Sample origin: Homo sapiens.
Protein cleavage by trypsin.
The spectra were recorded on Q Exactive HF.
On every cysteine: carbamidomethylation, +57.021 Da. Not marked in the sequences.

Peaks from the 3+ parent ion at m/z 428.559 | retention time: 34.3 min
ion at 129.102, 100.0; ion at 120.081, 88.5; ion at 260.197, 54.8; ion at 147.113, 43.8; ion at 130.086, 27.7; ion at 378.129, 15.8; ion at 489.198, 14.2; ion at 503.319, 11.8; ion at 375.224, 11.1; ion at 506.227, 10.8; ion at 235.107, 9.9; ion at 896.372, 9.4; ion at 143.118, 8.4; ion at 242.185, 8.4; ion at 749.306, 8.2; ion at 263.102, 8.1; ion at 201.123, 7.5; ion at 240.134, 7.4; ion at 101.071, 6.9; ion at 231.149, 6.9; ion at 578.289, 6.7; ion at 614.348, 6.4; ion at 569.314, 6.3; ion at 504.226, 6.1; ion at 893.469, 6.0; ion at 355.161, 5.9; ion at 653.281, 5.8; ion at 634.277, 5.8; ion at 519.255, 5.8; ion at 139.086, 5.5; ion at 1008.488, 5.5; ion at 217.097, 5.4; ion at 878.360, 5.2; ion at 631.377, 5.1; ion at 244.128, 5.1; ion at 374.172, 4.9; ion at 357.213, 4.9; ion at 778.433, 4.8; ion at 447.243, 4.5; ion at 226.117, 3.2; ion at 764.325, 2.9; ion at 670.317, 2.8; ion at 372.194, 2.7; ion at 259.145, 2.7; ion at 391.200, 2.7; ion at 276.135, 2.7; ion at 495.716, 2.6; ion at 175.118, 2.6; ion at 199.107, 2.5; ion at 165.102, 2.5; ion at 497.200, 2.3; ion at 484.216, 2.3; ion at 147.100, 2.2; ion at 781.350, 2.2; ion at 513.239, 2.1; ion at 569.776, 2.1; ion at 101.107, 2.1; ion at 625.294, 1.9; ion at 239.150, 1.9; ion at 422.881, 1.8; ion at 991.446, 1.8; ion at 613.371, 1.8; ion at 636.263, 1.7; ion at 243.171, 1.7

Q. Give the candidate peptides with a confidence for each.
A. KFDDFQKDLK [confident]

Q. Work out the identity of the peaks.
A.
Q immonium: 101.071
a1: 101.107
F immonium: 120.081
y1-H2O: 129.102
y1-NH3: 130.086
y1: 147.113
internal-FD-CO: 235.107
y2-H2O: 242.185
y2-NH3: 243.171
internal-KD: 244.128
b2-NH3: 259.145
y2: 260.197
internal-FD: 263.102
internal-FQ: 276.135
y3-H2O: 357.213
b3-NH3: 374.172
y3: 375.224
internal-FDD: 378.129
b3: 391.200
precursor-NH3 3+: 422.881
y7 2+: 447.243
b4-NH3: 489.198
y4: 503.319
b8-NH3 2+: 504.226
b4: 506.227
internal-DFQK: 519.255
y9-NH3 2+: 569.776
y9 2+: 578.289
y5-H2O: 613.371
y5-NH3: 614.348
a5: 625.294
y5: 631.377
b5-NH3: 636.263
b5: 653.281
b6-NH3: 764.325
y6: 778.433
b6: 781.350
y7: 893.469
y8: 1008.488

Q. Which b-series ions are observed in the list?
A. b3, b4, b5 and b6.

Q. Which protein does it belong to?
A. Spectrin alpha chain, non-erythrocytic 1 (SPTAN1, Q13813), residues 1132 to 1141.

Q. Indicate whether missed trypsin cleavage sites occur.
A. n = 2; after K1 and K7.